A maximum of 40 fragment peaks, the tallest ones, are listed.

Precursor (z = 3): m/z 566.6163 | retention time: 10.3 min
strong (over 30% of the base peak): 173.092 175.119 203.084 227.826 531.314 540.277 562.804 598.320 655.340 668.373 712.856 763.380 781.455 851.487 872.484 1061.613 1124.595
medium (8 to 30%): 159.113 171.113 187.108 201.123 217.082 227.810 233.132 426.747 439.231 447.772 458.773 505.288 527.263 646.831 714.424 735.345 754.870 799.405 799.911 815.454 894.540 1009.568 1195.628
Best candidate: TATDNADDLIKTYTR
Reliability: 99%
Not ruled out: none
Molecular formula: C71H116N20O28
Theoretical neutral mass: 1696.8268 Da
Mass error: +0.2 ppm
Intensity explained: 62%
Cleavages seen: 12 of 14
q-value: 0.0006
Neutral mass: 1696.827 Da
Assignments: b(2) (173.092), y(1) (175.119), TD internal (217.082), y(3) (439.231), y(7)++ (447.772), y(8)++ (505.288), y(4) (540.277), y(9)++ (562.804), y(10)++ (598.320), y(11)-NH3++ (646.831), y(11)++ (655.340), y(5) (668.373), y(12)++ (712.856), y(13)-NH3++ (754.870), y(13)++ (763.380), y(6) (781.455), y(7) (894.540), y(8) (1009.568), y(9) (1124.595), y(10) (1195.628)

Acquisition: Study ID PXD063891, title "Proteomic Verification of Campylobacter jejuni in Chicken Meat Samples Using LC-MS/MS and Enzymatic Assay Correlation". Recorded for this sample: material: bacterial colonies isolated from retail chicken meat; medium: selective agar, microaerobic, 37 °C; extract: whole-cell lysate, in-gel trypsin digest. enzyme=trypsin. Measured on Orbitrap Exploris 240.